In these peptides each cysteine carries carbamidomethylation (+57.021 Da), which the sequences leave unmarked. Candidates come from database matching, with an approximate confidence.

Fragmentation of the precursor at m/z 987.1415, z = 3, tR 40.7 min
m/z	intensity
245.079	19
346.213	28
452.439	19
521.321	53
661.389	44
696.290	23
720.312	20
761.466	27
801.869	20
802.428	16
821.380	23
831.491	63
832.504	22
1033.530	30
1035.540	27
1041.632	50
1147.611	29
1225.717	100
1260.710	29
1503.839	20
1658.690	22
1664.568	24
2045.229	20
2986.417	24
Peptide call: SVLEDTDYGTFMMDEPSPIAVTTIAQK
Match probability: 0.60
Neutral mass: 2958.403 Da
Assignments: y12 (1225.717) | y8 (831.491) | y10^2 (521.321) | y10 (1041.632) | y6 (661.389) | y3 (346.213) | internal ED (245.079)

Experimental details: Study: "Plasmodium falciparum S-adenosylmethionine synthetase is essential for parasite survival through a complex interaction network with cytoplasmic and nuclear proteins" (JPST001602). The sample: organism: Plasmodium falciparum; strain: NF54; extract: streptavidin pull-down of biotinylated proteins; method: nanoLC-MS/MS Orbitrap Exploris 480 DDA positive mode. The proteins were cleaved with trypsin. Acquired with HCD fragmentation.